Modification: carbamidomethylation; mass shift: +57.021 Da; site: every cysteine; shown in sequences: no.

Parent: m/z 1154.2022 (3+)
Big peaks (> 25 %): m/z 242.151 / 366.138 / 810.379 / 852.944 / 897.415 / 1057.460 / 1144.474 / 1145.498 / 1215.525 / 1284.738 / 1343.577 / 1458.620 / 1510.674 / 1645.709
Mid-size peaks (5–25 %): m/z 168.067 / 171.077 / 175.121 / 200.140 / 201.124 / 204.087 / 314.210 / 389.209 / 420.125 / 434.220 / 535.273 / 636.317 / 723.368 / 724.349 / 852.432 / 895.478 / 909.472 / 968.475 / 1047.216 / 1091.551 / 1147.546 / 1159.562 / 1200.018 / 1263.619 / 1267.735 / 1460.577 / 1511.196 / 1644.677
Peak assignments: no assignments
Proposed sequence: unassigned

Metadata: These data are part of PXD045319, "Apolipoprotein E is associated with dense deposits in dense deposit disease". Taxonomy: Homo sapiens. Sample details: material: laser-microdissected glomeruli (FFPE kidney biopsy); clinical group: dense deposit disease. The protease here was trypsin.